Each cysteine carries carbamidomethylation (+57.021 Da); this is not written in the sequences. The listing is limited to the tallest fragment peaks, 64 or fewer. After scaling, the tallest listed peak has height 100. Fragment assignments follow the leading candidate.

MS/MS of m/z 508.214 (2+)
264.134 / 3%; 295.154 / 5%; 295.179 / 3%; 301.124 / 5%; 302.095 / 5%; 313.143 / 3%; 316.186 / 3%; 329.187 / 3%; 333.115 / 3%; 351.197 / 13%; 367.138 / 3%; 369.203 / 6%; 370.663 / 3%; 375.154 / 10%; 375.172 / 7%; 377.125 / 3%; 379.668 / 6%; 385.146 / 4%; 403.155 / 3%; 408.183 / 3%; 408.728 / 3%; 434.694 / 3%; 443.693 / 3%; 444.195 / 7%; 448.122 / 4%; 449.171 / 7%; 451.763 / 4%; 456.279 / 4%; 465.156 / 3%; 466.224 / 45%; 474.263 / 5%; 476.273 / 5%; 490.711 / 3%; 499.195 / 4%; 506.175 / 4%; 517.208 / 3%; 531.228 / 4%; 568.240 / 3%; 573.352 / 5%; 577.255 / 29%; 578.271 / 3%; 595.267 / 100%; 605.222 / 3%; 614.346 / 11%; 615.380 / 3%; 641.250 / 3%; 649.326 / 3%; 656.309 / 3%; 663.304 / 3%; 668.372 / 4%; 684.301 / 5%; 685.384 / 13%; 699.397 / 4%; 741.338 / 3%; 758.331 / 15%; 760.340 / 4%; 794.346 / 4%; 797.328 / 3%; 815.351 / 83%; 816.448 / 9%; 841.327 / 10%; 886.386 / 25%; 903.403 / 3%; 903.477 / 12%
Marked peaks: 302.095 is int(EDG) | 351.197 is y3 | 370.663 is y6-H2O++ | 379.668 is y6++ | 403.155 is b4-H2O | 408.183 is y7++ | 434.694 is y8-H2O++ | 443.693 is y8++ | 465.156 is int(GYED) | 466.224 is y4 | 577.255 is y5-H2O | 595.267 is y5 | 758.331 is y6 | 797.328 is y7-H2O | 815.351 is y7 | 886.386 is y8
Peptide call: EAGYEDGFK (confidence 0.99)
Theoretical neutral mass: 1014.4294 Da
Explained intensity: 60%
Cleavages seen: 6 of 8
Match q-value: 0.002
Precursor neutral mass: 1014.413 Da

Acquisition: enzyme=trypsin.